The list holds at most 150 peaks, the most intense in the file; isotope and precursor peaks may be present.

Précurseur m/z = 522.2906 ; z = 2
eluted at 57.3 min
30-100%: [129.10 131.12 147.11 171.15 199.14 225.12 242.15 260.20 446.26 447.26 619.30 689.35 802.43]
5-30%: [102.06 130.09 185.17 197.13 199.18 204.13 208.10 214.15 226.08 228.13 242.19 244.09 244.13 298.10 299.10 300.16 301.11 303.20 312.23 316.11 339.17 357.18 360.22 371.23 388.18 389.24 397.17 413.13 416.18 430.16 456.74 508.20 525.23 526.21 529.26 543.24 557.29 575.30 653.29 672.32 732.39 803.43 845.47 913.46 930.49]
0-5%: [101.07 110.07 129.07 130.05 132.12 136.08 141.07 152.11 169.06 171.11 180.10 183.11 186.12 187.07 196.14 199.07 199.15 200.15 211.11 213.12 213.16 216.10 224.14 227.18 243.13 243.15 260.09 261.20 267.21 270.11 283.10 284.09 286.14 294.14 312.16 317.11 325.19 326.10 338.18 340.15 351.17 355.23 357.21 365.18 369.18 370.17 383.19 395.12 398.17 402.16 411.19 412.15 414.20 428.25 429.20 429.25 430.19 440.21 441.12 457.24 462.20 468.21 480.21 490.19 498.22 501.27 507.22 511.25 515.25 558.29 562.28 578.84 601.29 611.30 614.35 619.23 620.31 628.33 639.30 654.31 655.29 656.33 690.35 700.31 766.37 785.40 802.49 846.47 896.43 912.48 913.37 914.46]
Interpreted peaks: 147.11 (y1), 260.20 (y2), 389.24 (y3), 446.26 (y4), 575.30 (y5), 689.35 (y6), 802.43 (y7), 930.49 (y8), 242.15 (b2), 355.23 (b3), 129.10 (y1-H2O), 130.09 (y1-NH3), 242.19 (y2-H2O), 371.23 (y3-H2O), 428.25 (y4-H2O), 557.29 (y5-H2O), 672.32 (y6-NH3), 785.40 (y7-NH3), 912.48 (y8-H2O), 913.46 (y8-NH3), 456.74 (y8-H2O++), 224.14 (b2-H2O), 225.12 (b2-NH3), 766.37 (b7-H2O), 214.15 (a2), 283.10 (internal NEG-H2O), 298.10 (internal EGE-H2O), 300.16 (internal GEL), 301.11 (internal NEG), 316.11 (internal EGE), 339.17 (internal LNE-H2O), 357.18 (internal LNE), 414.20 (internal LNEG), 429.20 (internal EGEL), 430.16 (internal NEGE), 101.07 (immonium Q), 102.06 (immonium E), 243.15 (b2 iso1), 261.20 (y2 iso1), 457.24 (y8-H2O++ iso1), 558.29 (y5-H2O iso1), 690.35 (y6 iso1), 803.43 (y7 iso1), 914.46 (y8-NH3 iso1)
Putative peptide: LQLNEGELK (99%)
Modifications: none
Theoretical neutral mass: 1042.5659 Da
Share of listed intensity explained: 44%
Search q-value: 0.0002
Protein match: Polypeptide N-acetylgalactosaminyltransferase 4 (Galnt4, O08832)
Order taken from the database: none
Another precursor seems to contribute: VVLIGDSGVGK, charge 2, m/z 522.31; its peaks: 199.14 (b2), 204.13 (y2), 303.20 (y3), 312.23 (b3), 360.22 (y4), 447.26 (y5), 562.28 (y6), 619.30 (y7), 732.39 (y8), 845.47 (y9)

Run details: Organism(s): Mus musculus. Experimental condition: fraction: SAX fraction pH 11. Digest: trypsin. The fragments were produced by HCD.